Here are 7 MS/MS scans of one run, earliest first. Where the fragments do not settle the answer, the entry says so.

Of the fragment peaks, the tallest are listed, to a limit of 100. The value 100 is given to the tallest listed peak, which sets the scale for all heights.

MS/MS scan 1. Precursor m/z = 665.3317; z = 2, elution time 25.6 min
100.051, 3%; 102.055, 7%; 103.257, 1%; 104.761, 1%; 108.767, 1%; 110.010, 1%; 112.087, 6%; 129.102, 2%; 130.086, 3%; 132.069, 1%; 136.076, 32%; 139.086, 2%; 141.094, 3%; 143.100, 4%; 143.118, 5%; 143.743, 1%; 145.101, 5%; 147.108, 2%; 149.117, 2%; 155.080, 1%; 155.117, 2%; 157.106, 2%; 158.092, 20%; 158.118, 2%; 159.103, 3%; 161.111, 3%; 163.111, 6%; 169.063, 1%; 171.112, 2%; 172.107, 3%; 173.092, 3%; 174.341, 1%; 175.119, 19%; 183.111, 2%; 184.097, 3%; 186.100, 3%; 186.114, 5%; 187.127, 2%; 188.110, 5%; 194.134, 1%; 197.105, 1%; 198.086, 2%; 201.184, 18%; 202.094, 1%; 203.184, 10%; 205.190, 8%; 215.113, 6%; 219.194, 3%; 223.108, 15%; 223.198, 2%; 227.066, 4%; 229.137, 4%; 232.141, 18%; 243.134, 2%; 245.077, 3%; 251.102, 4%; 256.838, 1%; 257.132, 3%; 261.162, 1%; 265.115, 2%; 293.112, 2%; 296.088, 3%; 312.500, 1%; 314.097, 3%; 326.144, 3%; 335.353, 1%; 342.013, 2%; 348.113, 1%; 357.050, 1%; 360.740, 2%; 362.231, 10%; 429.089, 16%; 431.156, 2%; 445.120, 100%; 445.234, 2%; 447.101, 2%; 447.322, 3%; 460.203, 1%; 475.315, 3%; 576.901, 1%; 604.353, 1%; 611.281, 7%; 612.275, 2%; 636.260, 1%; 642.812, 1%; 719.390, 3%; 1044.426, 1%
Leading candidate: (itraq8)-GLEDSYEGR
Reliability: 99%
Cleavages seen: 6 of 8
Fragment matches:
immonium Y: 136.08
y_1-NH3: 158.09
y_1: 175.12
y_2: 232.14
b_1: 362.23
immonium E: 102.06
y_5: 611.28
y_2-NH3: 215.11
immonium R-NH3: 112.09
a_2: 447.32
b_4: 719.39
b_2: 475.32
y_1-H2O: 157.11
y_5 M+1: 612.28
b_3: 604.35

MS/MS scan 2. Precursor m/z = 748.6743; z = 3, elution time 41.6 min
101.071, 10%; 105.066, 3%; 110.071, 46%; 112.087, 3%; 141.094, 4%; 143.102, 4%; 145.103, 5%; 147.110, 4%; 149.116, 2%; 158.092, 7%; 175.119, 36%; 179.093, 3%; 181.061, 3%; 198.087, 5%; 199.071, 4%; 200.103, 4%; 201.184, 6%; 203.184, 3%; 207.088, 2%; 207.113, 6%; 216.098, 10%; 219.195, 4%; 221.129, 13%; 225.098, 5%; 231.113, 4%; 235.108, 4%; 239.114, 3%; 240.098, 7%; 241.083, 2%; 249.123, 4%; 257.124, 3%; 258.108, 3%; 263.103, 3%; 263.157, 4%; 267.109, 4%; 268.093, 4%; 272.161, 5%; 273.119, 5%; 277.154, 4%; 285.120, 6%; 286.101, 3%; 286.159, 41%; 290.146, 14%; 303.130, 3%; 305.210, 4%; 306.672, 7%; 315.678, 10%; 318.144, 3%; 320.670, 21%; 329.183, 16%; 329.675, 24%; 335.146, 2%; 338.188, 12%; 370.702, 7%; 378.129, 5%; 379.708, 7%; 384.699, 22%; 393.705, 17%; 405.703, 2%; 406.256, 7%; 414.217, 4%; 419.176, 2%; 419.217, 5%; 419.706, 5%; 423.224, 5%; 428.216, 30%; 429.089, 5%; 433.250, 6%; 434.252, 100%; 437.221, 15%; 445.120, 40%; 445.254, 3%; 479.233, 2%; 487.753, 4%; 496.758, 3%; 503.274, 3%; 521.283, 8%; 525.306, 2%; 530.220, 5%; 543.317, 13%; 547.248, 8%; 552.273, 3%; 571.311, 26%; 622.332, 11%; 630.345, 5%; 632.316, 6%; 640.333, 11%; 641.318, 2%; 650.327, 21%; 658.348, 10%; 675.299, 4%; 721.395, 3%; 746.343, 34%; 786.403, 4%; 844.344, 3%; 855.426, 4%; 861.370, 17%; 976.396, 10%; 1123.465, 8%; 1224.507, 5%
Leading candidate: (itraq8)-EHSQSFTFDDAQQEDR
Reliability: 99%
Cleavages seen: 14 of 15
Fragment matches:
b_1: 434.25
immonium H: 110.07
b_2(2+): 286.16
y_1: 175.12
y_6: 746.34
b_5-H2O(2+): 428.22
b_2: 571.31
b_3(2+): 329.68
b_4-H2O(2+): 384.70
b_3-H2O(2+): 320.67
b_4(2+): 393.71
y_7: 861.37
b_5(2+): 437.22
y_2: 290.15
FT-CO internal: 221.13
a_2: 543.32
b_3-H2O: 640.33
immonium Q: 101.07
b_3: 658.35
y_8: 976.40
SQ internal: 216.10
y_4: 547.25
y_9: 1123.47
a_1: 406.26
QE-H2O internal: 240.10
y_1-NH3: 158.09
SF-CO internal: 207.11
SQS-H2O internal: 285.12
HS internal: 225.10
y_10: 1224.51
FDD internal: 378.13
y_4-NH3: 530.22
y_2-NH3: 273.12
SQ-H2O internal: 198.09
a_3: 630.35
y_5: 675.30
FT-H2O internal: 231.11
b_5-H2O: 855.43
FT internal: 249.12
tag ion: 305.21
SF internal: 235.11
AQ internal: 200.10
b_4: 786.40
b_2-H2O(2+): 277.15
b_7-H2O(2+): 552.27
y_7-NH3: 844.34
FD internal: 263.10
SQS internal: 303.13
QQ internal: 257.12
QE internal: 258.11
immonium R-NH3: 112.09
HS-H2O internal: 207.09

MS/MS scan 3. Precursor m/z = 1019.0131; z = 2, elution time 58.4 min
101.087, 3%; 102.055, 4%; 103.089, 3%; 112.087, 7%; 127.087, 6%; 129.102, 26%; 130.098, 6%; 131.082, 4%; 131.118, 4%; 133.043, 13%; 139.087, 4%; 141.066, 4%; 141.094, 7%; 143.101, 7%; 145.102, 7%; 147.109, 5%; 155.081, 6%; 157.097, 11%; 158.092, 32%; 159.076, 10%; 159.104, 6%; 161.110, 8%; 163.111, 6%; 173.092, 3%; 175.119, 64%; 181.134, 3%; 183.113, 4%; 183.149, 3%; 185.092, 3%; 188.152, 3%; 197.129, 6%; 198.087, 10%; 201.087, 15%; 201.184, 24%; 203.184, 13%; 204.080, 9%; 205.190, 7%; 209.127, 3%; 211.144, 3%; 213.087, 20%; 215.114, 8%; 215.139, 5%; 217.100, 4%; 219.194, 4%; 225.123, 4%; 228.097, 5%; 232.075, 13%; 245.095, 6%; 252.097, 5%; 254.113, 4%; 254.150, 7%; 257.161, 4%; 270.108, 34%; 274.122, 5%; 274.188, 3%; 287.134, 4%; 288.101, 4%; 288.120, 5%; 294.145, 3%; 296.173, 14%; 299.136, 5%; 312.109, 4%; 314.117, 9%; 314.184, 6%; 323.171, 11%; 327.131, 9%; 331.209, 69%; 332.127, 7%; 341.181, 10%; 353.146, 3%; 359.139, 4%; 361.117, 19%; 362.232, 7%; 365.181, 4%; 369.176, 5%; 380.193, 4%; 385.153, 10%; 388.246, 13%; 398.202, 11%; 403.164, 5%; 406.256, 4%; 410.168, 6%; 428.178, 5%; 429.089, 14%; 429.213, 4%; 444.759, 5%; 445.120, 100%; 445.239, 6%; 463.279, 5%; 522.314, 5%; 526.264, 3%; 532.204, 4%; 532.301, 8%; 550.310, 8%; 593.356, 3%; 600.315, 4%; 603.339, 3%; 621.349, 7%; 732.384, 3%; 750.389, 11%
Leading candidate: (itraq8)-TGSAELC(cam)AEITGPDGVR
Reliability: 99%
Cleavages seen: 9 of 16
Fragment matches:
y_3: 331.21
y_1: 175.12
GPD internal: 270.11
y_1-NH3: 158.09
C(cam)AE internal: 361.12
immonium C(cam): 133.04
b_5: 750.39
ELC(cam)-H2O internal: 385.15
GPDG internal: 327.13
b_3: 550.31
b_3-H2O: 532.30
immonium R-NH3: 112.09
b_4: 621.35
y_3-NH3: 314.18
b_2: 463.28
SAE internal: 288.12
PDGV internal: 369.18
a_3: 522.31
ELC(cam) internal: 403.16
b_1: 406.26
immonium E: 102.06
y_2-NH3: 257.16
y_4-NH3: 429.21
y_6: 600.32
a_4: 593.36
b_5-H2O: 732.38
y_5-NH3: 526.26
y_2: 274.19
b_4-H2O: 603.34

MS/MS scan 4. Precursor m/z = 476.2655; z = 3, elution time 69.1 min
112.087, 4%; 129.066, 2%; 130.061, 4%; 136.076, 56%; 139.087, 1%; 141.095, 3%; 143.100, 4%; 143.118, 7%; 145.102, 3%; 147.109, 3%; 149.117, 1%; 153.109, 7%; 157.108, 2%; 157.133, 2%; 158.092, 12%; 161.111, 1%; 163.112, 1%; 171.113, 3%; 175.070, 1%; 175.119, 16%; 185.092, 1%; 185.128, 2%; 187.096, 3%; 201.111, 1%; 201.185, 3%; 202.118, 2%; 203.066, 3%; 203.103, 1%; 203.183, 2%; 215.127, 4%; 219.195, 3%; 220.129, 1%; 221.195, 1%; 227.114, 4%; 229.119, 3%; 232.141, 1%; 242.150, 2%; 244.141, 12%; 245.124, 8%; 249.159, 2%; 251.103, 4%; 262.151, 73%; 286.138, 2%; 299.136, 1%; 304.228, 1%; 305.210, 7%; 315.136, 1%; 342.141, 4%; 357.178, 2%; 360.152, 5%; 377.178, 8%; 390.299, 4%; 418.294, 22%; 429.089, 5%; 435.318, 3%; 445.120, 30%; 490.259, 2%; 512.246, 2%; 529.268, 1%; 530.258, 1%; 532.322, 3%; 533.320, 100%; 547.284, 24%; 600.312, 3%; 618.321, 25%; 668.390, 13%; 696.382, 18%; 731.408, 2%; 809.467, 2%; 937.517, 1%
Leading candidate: (itraq8)-IDYIAGLDSR
Reliability: 99%
Cleavages seen: 9 of 9
Fragment matches:
b_2: 533.32
y_2: 262.15
immonium Y: 136.08
y_6: 618.32
y_5: 547.28
b_1: 418.29
b_3: 696.38
y_1: 175.12
a_3: 668.39
y_1-NH3: 158.09
y_2-H2O: 244.14
y_2-NH3: 245.12
y_3: 377.18
tag ion: 305.21
GL-CO internal: 143.12
y_3-NH3: 360.15
a_1: 390.30
immonium R-NH3: 112.09
GL internal: 171.11
LD internal: 229.12
DS internal: 203.07
y_6-H2O: 600.31
GLD internal: 286.14
b_4: 809.47
IAG internal: 242.15
y_7: 731.41
y_4: 490.26
y_1-H2O: 157.11
IA internal: 185.13
AGLD internal: 357.18
AG internal: 129.07
IA-CO internal: 157.13
DS-CO internal: 175.07
y_5-H2O: 529.27
b_6: 937.52
y_5-NH3: 530.26

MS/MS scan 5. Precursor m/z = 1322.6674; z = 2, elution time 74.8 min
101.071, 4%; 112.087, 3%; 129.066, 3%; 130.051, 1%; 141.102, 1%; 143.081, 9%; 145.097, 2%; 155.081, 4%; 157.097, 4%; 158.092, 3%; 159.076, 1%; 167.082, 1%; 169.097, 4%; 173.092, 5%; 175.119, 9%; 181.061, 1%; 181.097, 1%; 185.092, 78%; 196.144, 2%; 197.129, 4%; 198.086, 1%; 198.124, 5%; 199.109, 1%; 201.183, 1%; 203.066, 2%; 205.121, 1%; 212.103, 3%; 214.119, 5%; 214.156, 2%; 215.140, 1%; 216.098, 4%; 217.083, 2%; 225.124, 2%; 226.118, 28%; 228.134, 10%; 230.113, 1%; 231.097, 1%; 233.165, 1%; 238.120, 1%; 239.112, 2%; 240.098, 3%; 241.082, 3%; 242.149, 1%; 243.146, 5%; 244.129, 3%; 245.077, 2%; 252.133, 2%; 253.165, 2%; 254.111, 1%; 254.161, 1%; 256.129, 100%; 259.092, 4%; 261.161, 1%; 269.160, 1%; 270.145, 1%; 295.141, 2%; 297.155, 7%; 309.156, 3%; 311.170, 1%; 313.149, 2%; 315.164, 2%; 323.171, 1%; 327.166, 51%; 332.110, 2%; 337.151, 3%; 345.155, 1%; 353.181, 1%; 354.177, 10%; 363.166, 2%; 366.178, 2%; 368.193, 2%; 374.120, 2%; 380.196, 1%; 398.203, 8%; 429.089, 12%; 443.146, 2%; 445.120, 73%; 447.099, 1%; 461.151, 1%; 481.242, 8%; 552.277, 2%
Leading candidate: (ac)-AAAAATAASAPQQLSDEELFSQLRR
Reliability: 60%
Fragment matches:
b_3: 256.13
b_2: 185.09
b_4: 327.17
PQ internal: 226.12
a_3: 228.13
PQQ internal: 354.18
y_1: 175.12
AA internal: 143.08
b_6-H2O: 481.24
b_5: 398.20
APQ internal: 297.16
AT internal: 173.09
PQ-CO internal: 198.12
AAA internal: 214.12
AT-H2O internal: 155.08
AP internal: 169.10
a_2: 157.10
immonium Q: 101.07
EE internal: 259.09
SQ internal: 216.10
immonium R-NH3: 112.09
AAT internal: 244.13
AAS-H2O internal: 212.10
b_4-H2O: 309.16
y_1-NH3: 158.09
EE-H2O internal: 241.08
AT-CO internal: 145.10
DE internal: 245.08
AAAT internal: 315.16
SDE internal: 332.11
DEE internal: 374.12
DE-CO internal: 217.08
FSQ internal: 363.17
QL-CO internal: 214.16
SD internal: 203.07
b_7-H2O: 552.28
AP-CO internal: 141.10
LF-CO internal: 233.17
EE-CO internal: 231.10
AS internal: 159.08
SQ-H2O internal: 198.09
QL internal: 242.15
b_5-H2O: 380.20
FSQ-H2O internal: 345.16
b_3-H2O: 238.12
LF internal: 261.16
b_2-H2O: 167.08
SDEE internal: 461.15
AAS internal: 230.11

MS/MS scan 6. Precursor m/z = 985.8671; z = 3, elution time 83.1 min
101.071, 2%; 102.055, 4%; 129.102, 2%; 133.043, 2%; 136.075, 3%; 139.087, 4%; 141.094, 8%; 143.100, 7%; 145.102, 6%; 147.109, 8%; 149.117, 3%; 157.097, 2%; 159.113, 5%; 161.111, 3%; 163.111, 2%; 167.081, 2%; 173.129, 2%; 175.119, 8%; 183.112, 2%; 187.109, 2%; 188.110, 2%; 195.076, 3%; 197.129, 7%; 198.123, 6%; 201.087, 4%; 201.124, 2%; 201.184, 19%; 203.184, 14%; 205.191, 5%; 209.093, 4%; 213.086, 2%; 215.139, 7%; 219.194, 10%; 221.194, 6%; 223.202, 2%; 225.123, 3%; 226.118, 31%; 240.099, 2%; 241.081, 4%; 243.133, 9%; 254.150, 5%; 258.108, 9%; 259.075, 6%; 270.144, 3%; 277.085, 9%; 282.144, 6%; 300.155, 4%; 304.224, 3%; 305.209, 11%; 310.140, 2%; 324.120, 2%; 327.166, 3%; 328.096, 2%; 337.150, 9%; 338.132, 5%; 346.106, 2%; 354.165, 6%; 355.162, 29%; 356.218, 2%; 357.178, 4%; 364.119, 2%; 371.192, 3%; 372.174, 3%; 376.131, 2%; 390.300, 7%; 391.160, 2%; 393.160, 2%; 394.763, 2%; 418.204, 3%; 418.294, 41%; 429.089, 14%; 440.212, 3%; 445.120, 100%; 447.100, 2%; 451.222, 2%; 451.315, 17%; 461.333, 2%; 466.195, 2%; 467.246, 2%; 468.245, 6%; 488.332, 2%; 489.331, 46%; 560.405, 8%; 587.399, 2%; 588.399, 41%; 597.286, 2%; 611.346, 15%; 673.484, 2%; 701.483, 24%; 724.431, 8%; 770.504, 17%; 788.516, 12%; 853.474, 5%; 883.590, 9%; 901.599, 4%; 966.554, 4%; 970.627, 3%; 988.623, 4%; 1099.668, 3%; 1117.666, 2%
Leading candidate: (itraq8)-IAVLSLSEM(ox)EPQELELELC(cam)K(itraq8)
Reliability: 99%
Cleavages seen: 13 of 19
Fragment matches:
b_2: 489.33
b_3: 588.40
b_1: 418.29
EPQ internal: 355.16
b_4: 701.48
y_1: 451.32
b_5-H2O: 770.50
y_2: 611.35
b_5: 788.52
tag ion: 305.21
b_6-H2O: 883.59
EPQ-H2O internal: 337.15
y_3: 724.43
a_3: 560.41
a_1: 390.30
PQEL internal: 468.25
ELE-H2O internal: 354.17
y_4: 853.47
y_5: 966.55
immonium E: 102.06
b_7: 988.62
b_6: 901.60
QEL internal: 371.19
ELE internal: 372.17
b_7-H2O: 970.63
b_8-H2O: 1099.67
immonium C(cam): 133.04
SEM(ox) internal: 364.12
PQELE internal: 597.29
a_2: 461.33
SEM(ox)-H2O internal: 346.11
immonium Q: 101.07
a_4: 673.48
LEL internal: 356.22
b_8: 1117.67

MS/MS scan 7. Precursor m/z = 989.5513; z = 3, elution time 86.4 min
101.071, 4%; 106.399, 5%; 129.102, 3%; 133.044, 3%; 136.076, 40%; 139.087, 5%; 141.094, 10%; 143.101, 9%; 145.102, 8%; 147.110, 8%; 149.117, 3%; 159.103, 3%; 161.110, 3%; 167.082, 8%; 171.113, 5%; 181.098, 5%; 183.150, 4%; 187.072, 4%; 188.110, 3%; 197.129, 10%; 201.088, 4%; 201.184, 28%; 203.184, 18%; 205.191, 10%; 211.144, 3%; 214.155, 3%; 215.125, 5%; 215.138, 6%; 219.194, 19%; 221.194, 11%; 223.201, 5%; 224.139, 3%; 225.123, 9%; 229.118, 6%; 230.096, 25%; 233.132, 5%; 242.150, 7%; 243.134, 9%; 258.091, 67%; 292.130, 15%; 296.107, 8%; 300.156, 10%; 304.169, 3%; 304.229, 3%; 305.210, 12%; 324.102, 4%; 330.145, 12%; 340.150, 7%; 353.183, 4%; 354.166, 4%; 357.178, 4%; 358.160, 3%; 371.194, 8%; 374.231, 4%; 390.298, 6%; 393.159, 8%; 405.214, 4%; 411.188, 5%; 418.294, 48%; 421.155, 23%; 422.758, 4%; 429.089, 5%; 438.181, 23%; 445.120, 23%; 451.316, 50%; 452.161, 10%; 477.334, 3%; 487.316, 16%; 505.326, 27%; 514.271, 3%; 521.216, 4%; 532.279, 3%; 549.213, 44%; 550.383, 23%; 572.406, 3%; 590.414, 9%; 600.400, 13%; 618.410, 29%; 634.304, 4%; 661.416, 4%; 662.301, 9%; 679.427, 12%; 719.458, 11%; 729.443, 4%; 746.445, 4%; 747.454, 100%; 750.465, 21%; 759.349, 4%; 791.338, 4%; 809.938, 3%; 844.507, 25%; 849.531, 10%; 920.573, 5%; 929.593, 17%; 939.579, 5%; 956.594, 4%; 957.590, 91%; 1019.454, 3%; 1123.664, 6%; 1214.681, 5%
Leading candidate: (itraq8)-LSLEPLPC(cam)YQLELDAAVAEVK(itraq8)
Reliability: 99%
Cleavages seen: 13 of 20
Fragment matches:
b_4: 747.45
b_6: 957.59
PC(cam) internal: 258.09
y_1: 451.32
b_1: 418.29
PC(cam)YQ internal: 549.21
immonium Y: 136.08
b_3: 618.41
b_2: 505.33
PC(cam)-CO internal: 230.10
b_5: 844.51
y_2: 550.38
PC(cam)Y internal: 421.16
y_4: 750.47
a_6: 929.59
b_2-H2O: 487.32
YQ internal: 292.13
b_3-H2O: 600.40
y_3: 679.43
tag ion: 305.21
a_4: 719.46
C(cam)YQ internal: 452.16
y_5: 849.53
LDA internal: 300.16
LE internal: 243.13
LE-H2O internal: 225.12
PC(cam)YQL internal: 662.30
a_3: 590.41
C(cam)Y-CO internal: 296.11
QLE internal: 371.19
QL internal: 242.15
ELD-H2O internal: 340.15
a_1: 390.30
LD internal: 229.12
LE-CO internal: 215.14
y_6: 920.57
AV internal: 171.11
b_8: 1214.68
b_6-H2O: 939.58
PC(cam)YQLE internal: 791.34
C(cam)Y internal: 324.10
PL-CO internal: 183.15
y_3-H2O: 661.42
DA internal: 187.07
DAAV internal: 357.18
PLPC(cam)YQ internal: 759.35
YQL internal: 405.21
b_4-H2O: 729.44
QLE-H2O internal: 353.18
immonium Q: 101.07
AE internal: 201.09
QL-CO internal: 214.16
a_2: 477.33
ELD internal: 358.16
PL internal: 211.14
immonium C(cam): 133.04

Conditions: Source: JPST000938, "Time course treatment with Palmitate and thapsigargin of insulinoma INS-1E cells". The biological source of the sample is Rattus rattus. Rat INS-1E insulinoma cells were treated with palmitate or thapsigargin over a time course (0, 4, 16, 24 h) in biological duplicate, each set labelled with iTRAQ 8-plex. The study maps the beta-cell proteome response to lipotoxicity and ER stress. Experimental condition: material: INS-1E insulinoma cells; strain: INS-1E. Protease: trypsin. The instrument in this experiment was LTQ Orbitrap Velos; ions were fragmented by HCD.